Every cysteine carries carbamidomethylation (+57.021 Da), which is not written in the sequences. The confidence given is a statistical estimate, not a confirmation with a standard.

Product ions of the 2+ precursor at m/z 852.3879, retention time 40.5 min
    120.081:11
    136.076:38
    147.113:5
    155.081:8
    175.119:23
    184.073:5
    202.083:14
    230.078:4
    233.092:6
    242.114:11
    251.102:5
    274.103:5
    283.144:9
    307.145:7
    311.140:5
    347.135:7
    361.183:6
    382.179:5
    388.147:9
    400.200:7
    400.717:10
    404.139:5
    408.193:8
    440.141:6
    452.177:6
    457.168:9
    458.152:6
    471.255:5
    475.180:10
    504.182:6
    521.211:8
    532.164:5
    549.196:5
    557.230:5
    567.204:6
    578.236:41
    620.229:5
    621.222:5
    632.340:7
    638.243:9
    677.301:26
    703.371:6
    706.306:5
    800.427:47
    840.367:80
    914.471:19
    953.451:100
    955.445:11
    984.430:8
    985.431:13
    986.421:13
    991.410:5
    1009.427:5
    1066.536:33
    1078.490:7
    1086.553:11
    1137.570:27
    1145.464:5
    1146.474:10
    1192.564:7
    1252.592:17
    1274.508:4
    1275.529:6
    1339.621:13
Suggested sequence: YSNSDAIIYVGCGER, confident
Monoisotopic mass: 1702.7621 Da
Mass error: -0.5 ppm
Share of listed intensity explained: 61%
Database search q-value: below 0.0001
Precursor neutral mass: 1702.761 Da
Stretches of unproven order: Y1-S2, G13-E14
Annotation:
y1: 175.119
y3: 361.183
y4: 521.211
y5: 578.236
y6: 677.301
y7: 840.367
y8: 953.451
y9: 1066.536
y10: 1137.570
y11: 1252.592
y12: 1339.621
b2: 251.102
b4: 452.177
b5: 567.204
b6: 638.243
y4-NH3: 504.182
b2-H2O: 233.092
b3-H2O: 347.135
b5-H2O: 549.196
b6-H2O: 620.229
int SN-H2O: 184.073
int SN: 202.083
int SDA: 274.103
int NSDA: 388.147
int SNSD: 404.139
Imm-Y: 136.076

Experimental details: Proteins were subjected to digestion with trypsin. Dissociation method: HCD.